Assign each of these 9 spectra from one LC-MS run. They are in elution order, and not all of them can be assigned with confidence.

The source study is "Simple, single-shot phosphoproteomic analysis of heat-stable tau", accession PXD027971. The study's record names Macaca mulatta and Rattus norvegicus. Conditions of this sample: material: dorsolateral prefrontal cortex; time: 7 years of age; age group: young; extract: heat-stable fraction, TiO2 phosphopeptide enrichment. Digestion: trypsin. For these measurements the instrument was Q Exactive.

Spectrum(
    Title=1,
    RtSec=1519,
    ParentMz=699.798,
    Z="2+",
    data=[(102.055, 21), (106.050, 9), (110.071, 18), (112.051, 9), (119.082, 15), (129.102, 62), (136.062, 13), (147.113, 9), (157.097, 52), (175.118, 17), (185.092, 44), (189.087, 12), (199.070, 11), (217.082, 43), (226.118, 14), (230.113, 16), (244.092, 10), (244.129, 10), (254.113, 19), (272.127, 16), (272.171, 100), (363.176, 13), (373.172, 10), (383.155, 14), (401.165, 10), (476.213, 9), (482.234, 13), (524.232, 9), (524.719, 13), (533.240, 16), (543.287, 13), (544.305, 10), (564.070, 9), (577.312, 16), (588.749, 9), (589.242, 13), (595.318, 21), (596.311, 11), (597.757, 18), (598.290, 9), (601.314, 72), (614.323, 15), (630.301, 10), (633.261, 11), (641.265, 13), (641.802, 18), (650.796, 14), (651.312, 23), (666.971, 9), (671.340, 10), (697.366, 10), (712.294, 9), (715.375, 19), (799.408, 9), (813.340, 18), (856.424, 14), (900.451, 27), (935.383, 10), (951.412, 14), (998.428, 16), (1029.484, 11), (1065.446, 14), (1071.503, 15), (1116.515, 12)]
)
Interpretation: SPSEGQTATTS[Phospho]PR (good)
Molecular formula: C52H88N17O26P
Neutral mass: 1397.581 Da
Residues the ladder does not order: S1-P2, G5-Q6, T9-S11
Peak assignments:
102.055 immonium E
157.097 a(2)
175.118 y(1)
185.092 b(2)
244.129 a(3)
254.113 b(3)-H2O
272.127 b(3)
272.171 y(2)
373.172 a(4)
383.155 b(4)-H2O
401.165 b(4)
543.287 y(5)-H3PO4
614.323 y(6)-H3PO4
641.265 y(5)
712.294 y(6)
715.375 y(7)-H3PO4
813.340 y(7)
900.451 y(9)-H3PO4
998.428 y(9)
1029.484 y(10)-H3PO4
1116.515 y(11)-H3PO4

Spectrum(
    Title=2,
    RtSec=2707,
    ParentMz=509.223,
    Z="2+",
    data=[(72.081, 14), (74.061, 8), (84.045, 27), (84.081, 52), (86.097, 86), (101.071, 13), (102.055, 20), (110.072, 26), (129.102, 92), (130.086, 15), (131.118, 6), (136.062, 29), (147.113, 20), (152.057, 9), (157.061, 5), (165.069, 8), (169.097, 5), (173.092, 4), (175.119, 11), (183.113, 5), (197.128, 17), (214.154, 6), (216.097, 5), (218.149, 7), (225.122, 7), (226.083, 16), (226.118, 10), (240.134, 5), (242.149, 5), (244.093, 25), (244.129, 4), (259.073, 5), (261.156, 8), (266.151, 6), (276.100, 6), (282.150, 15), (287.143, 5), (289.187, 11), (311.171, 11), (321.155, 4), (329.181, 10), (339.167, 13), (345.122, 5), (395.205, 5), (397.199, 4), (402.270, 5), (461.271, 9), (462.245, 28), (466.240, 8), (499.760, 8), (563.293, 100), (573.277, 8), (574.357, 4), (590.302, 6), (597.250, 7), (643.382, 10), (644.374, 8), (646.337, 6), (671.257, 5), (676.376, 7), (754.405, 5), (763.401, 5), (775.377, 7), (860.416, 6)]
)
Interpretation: SS[Phospho]SLPAYGR (tentative) or S[Phospho]SSLPAYGR (tentative)
Too few site-determining ions to place the modification firmly.
Neutral mass: 1016.431 Da
Peak assignments for the first candidate:
86.097 immonium L/I
157.061 b(2)-H3PO4
175.119 y(1)
244.093 b(3)-H3PO4
282.150 y(5)^2+
395.205 y(3)
466.240 y(4)
563.293 y(5)
676.376 y(6)

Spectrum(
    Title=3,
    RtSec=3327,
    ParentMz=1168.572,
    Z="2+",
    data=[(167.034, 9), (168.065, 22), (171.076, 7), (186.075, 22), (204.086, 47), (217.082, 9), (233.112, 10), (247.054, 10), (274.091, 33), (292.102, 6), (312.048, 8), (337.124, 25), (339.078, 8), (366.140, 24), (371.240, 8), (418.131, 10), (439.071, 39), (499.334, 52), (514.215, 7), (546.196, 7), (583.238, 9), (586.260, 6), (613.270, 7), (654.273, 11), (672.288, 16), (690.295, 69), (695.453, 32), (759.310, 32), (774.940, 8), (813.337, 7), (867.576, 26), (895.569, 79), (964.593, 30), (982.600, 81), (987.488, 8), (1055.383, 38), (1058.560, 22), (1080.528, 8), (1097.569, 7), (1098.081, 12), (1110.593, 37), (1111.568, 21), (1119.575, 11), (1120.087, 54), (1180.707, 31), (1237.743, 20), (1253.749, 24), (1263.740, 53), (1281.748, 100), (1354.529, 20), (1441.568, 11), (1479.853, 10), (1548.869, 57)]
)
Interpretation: ITRKPVTVSPTTPTS[Phospho]PTEGEAS (firm)
Molecular formula: C96H163N26O39P
Neutral mass: 2335.129 Da
Residues the ladder does not order: I1-R3, P5-V6, T7-V8, P10-T11, P13-T14, P16-E18, G19-E20, A21-S22
Peak assignments:
371.240 b(3)
499.334 b(4)
514.215 internal PTEGE
672.288 y(7)-H2O
690.295 y(7)
695.453 b(6)
759.310 y(8)-H3PO4
774.940 b(15)-H3PO4^2+
867.576 a(8)
895.569 b(8)
964.593 b(9)-H2O
982.600 b(9)
987.488 b(18)^2+
1055.383 y(10)
1080.528 b(20)^2+
1119.575 p-H3PO4^2+
1180.707 b(11)
1253.749 a(12)
1263.740 b(12)-H2O
1281.748 b(12)
1354.529 y(13)
1441.568 y(14)
1479.853 b(14)
1548.869 b(15)-H3PO4

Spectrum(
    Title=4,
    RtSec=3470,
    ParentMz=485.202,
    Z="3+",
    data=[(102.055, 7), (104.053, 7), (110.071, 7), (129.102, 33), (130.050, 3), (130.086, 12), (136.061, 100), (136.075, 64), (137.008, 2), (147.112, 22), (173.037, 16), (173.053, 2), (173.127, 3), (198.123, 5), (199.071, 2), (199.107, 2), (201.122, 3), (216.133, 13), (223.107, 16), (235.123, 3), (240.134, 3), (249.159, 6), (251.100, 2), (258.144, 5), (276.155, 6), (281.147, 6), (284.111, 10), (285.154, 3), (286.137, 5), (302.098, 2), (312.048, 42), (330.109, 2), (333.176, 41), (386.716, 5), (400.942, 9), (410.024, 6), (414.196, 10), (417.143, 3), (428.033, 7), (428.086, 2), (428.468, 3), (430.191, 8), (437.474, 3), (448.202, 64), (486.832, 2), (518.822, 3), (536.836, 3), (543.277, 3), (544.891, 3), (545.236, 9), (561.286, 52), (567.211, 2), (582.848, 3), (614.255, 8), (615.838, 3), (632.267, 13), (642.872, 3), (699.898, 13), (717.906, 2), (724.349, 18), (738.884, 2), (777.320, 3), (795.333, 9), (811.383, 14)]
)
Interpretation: SKS[Phospho]EMSYIDGEK (good) or S[Phospho]KSEMSYIDGEK (speculative)
Too few site-determining ions to place the modification firmly.
Molecular formula: C57H93N14O26PS
Neutral mass: 1452.584 Da
Residues the ladder does not order: S1-K2, S3-M5
Peak assignments for the first candidate:
102.055 immonium E
104.053 immonium M
129.102 y(1)-H2O
130.086 y(1)-NH3
136.075 immonium Y
147.112 y(1)
198.123 b(2)-H2O
199.107 b(2)-NH3
216.133 b(2)
223.107 internal SY-CO
251.100 internal SY
258.144 y(2)-H2O
276.155 y(2)
281.147 y(5)^2+
285.154 b(3)-H3PO4
286.137 internal IDG
302.098 internal DGE
333.176 y(3)
414.196 b(4)-H3PO4
428.086 internal S[Phospho]EM
430.191 y(4)-H2O
448.202 y(4)
543.277 y(5)-H2O
545.236 b(5)-H3PO4
561.286 y(5)
632.267 b(6)-H3PO4
724.349 y(6)
795.333 b(7)-H3PO4
811.383 y(7)

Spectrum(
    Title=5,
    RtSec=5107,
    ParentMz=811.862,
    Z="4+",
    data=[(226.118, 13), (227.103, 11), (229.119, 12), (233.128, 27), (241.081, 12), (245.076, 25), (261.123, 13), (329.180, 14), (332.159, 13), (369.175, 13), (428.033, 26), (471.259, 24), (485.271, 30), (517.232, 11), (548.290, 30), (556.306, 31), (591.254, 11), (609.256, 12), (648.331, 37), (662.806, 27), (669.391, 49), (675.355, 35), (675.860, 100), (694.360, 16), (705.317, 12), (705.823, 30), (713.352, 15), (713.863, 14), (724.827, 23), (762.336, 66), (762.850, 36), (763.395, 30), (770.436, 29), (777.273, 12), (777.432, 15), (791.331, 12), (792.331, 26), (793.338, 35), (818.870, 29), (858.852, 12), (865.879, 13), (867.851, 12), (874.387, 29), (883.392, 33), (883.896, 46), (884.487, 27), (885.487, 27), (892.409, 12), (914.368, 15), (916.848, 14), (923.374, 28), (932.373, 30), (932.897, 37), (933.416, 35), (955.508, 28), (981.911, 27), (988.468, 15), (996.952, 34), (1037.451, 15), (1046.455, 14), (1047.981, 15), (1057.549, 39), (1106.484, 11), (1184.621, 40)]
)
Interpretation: KAEGVALTNATGAVESTS[Phospho]QAGDRGSVS[Phospho]SYDR (speculative) or KAEGVALTNATGAVESTS[Phospho]QAGDRGSVSS[Phospho]YDR (speculative) or KAEGVALTNATGAVESTSQAGDRGS[Phospho]VSS[Phospho]YDR (speculative) or KAEGVALTNATGAVESTSQAGDRGS[Phospho]VS[Phospho]SYDR (speculative)
Too few site-determining ions to place the modification firmly.
Neutral mass: 3243.419 Da
Peak assignments for the first candidate:
329.180 b(3)
369.175 b(4)-NH3
485.271 b(5)
548.290 b(12)-H2O^2+
556.306 b(6)
609.256 y(5)-H3PO4
669.391 b(7)
770.436 b(8)
867.851 y(16)-H3PO4^2+
884.487 b(9)
885.487 b(9) iso1
916.848 y(16)^2+
932.373 y(17)-H3PO4^2+
955.508 b(10)
981.911 y(18)-H3PO4^2+
1184.621 b(13)

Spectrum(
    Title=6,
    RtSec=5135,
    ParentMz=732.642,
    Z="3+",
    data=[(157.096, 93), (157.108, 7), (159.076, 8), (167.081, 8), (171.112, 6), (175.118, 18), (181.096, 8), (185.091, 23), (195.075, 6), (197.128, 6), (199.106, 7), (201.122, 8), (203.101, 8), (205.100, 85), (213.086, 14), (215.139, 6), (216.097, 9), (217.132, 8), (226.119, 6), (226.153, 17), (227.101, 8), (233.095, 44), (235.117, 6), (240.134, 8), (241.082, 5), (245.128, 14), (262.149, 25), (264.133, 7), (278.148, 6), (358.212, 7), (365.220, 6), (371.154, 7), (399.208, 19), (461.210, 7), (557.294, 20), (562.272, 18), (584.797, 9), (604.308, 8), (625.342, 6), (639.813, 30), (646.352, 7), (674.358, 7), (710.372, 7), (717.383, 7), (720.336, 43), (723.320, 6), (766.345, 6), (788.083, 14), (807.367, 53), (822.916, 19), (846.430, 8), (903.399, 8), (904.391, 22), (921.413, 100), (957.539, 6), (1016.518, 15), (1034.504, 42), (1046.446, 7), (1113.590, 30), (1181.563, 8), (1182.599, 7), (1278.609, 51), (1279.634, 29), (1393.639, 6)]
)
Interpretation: TMTT[Phospho]NSSDPFLNSGTYHSR (speculative) or TMTTNS[Phospho]SDPFLNSGTYHSR (speculative) or TMT[Phospho]TNSSDPFLNSGTYHSR (speculative) or TMTTNSS[Phospho]DPFLNSGTYHSR (speculative)
Too few site-determining ions to place the modification firmly.
Neutral mass: 2194.904 Da
Peak assignments for the first candidate:
157.108 y(1)-H2O
159.076 internal GT
175.118 y(1)
185.091 internal DP-CO
205.100 a(2)
213.086 internal DP
217.132 internal PF-CO
233.095 b(2)
245.128 internal PF
262.149 y(2)
358.212 internal PFL
399.208 y(3)
461.210 y(8)^2+
562.272 y(4)
639.813 y(11)^2+
720.336 y(6)
807.367 y(7)
903.399 y(8)-H2O
904.391 y(8)-NH3
921.413 y(8)
1034.504 y(9)
1181.563 y(10)
1278.609 y(11)
1393.639 y(12)

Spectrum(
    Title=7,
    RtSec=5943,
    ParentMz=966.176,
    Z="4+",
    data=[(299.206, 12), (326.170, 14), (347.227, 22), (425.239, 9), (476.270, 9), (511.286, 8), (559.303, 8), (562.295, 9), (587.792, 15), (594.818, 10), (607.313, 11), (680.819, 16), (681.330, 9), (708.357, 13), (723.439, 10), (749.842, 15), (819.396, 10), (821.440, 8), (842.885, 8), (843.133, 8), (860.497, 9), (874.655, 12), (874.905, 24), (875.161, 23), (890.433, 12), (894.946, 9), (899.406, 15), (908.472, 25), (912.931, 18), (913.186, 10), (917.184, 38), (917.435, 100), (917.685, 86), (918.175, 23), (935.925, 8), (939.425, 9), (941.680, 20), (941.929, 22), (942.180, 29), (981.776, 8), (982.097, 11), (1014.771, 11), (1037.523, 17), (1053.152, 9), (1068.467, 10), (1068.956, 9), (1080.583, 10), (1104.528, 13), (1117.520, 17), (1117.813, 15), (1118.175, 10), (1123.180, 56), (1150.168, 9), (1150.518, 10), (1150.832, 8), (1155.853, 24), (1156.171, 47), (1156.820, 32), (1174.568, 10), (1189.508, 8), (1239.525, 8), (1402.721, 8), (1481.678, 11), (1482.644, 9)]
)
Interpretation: VAKPDLVHQEAVDKEESYES[Phospho]S[Phospho]GEHESLTMESLK (speculative) or VAKPDLVHQEAVDKEES[Phospho]YESS[Phospho]GEHESLTMESLK (speculative) or VAKPDLVHQEAVDKEES[Phospho]YES[Phospho]SGEHESLTMESLK (speculative) or VAKPDLVHQEAVDKEESY[Phospho]ESS[Phospho]GEHESLTMESLK (speculative)
Too few site-determining ions to place the modification firmly.
Neutral mass: 3860.675 Da
Peak assignments for the first candidate:
299.206 b(3)
326.170 internal PDL
347.227 y(3)
425.239 internal PDLV
476.270 y(4)
511.286 b(5)
559.303 b(10)^2+
562.295 internal PDLVH
587.792 y(10)^2+
594.818 b(11)^2+
607.313 y(5)
680.819 y(12)^2+
708.357 y(6)
723.439 b(7)
821.440 y(7)
860.497 b(8)
894.946 b(16)^2+
908.472 y(8)
941.680 p-H3PO4^4+
941.929 p-H3PO4^4+ iso1
942.180 p-H3PO4^4+ iso2
1037.523 y(9)
1117.813 y(28)^3+
1174.568 y(10)
1402.721 b(13)

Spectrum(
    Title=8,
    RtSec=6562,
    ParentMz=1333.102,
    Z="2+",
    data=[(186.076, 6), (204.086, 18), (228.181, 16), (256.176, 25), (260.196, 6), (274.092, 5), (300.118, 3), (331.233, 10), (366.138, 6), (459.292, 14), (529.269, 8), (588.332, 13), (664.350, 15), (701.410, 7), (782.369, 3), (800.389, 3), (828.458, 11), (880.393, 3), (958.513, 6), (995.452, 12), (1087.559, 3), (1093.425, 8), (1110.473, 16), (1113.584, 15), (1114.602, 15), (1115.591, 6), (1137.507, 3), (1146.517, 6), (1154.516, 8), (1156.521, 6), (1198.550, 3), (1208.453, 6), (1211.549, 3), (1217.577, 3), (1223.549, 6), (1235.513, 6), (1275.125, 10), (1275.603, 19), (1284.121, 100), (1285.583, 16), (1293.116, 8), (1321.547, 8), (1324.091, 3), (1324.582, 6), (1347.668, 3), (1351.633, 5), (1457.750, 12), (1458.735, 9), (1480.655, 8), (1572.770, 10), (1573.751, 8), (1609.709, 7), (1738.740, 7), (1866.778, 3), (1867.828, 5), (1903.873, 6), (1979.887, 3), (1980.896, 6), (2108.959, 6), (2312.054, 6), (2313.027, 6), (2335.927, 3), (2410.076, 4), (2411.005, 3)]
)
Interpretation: RVPGQGS[Phospho]SEDDLQEEEQIEQAIK (good)
Molecular formula: C106H174N31O47P
Neutral mass: 2664.189 Da
Residues the ladder does not order: R1-V2, P3-S7, S8-D10, Q13-E14, E16-Q17, I22-K23
Peak assignments:
228.181 a(2)
256.176 b(2)
260.196 y(2)
331.233 y(3)
459.292 y(4)
588.332 y(5)
664.350 b(7)-H3PO4
701.410 y(6)
958.513 y(8)
995.452 b(10)-H3PO4
1087.559 y(9)
1093.425 b(10)
1110.473 b(11)-H3PO4
1154.516 b(21)-H3PO4^2+
1156.521 y(21)-H3PO4^2+
1208.453 b(11)
1223.549 b(12)-H3PO4
1284.121 p-H3PO4^2+
1321.547 b(12)
1324.091 p-H2O^2+
1324.582 p-NH3^2+
1351.633 b(13)-H3PO4
1457.750 y(12)
1480.655 b(14)-H3PO4
1572.770 y(13)
1609.709 b(15)-H3PO4
1738.740 b(16)-H3PO4
1903.873 y(16)
1979.887 b(18)-H3PO4
1980.896 b(18)-H3PO4 iso1
2312.054 y(21)-H3PO4

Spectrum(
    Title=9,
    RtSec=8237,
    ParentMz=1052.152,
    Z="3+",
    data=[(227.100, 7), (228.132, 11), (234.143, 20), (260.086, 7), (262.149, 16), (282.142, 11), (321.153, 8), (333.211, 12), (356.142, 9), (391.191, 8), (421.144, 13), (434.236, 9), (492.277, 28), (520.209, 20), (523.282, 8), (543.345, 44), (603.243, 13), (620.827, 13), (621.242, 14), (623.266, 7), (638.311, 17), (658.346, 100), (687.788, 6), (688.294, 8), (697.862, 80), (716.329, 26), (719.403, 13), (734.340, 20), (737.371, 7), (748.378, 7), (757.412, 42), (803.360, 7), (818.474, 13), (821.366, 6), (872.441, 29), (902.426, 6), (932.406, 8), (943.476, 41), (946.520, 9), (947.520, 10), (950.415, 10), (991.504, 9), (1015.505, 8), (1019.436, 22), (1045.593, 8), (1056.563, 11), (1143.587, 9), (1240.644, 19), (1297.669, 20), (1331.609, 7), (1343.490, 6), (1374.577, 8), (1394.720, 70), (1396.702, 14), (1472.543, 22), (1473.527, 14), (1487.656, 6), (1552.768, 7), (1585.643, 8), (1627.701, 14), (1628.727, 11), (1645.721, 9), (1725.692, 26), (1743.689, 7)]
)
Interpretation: ENGHVTISES[Phospho]PEELGTPGPSLADVPGLESR (fair) or ENGHVTIS[Phospho]ESPEELGTPGPSLADVPGLESR (speculative)
Too few site-determining ions to place the modification firmly.
Neutral mass: 3153.434 Da
Peak assignments for the first candidate:
227.100 internal PE
262.149 y(2)
356.142 internal PEE
391.191 y(3)
421.144 b(4)-NH3
520.209 b(5)-NH3
523.282 internal PGPSLA
620.827 y(12)^2+
658.346 y(6)
697.862 y(14)^2+
734.340 b(7)-NH3
748.378 y(15)^2+
757.412 y(7)
821.366 b(8)-NH3
872.441 y(8)
943.476 y(9)
950.415 b(9)-NH3
1056.563 y(10)
1143.587 y(11)
1240.644 y(12)
1297.669 y(13)
1343.490 b(12)-NH3
1394.720 y(14)
1472.543 b(13)-NH3
1552.768 y(16)
1585.643 b(14)-NH3
1743.689 b(16)-NH3